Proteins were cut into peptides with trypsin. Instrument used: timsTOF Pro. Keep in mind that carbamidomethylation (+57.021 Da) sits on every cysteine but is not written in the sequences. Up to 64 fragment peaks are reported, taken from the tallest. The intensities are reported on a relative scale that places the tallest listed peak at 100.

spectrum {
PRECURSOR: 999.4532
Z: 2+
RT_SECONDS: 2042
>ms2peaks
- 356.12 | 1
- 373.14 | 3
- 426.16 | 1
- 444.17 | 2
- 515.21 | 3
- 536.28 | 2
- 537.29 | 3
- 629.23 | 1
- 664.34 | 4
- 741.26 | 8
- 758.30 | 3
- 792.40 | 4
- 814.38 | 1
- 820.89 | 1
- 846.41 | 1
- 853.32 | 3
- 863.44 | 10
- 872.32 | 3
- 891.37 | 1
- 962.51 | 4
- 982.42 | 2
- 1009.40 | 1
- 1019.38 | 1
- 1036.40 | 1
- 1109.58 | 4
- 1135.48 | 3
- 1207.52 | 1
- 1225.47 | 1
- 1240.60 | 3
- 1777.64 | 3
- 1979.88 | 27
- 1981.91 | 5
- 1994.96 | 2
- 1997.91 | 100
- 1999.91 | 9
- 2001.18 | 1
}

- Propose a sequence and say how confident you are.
  QDEAANEMFVAQQNFQK - 99%

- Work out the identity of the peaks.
  b3 (373.14); b4 (444.17); b5 (515.21); y4 (536.28); y5 (664.34); b7 (758.30); y6 (792.40); y7-17 (846.41); y7 (863.44); b8-17 (872.32); y8 (962.51); b9-17 (1019.38); y9 (1109.58); b10 (1135.48); precursor (1997.91)

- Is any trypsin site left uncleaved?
  None were missed.

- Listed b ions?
  b3, b4, b5, b7 and b10.

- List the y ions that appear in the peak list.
  y4, y5, y6, y7, y8 and y9.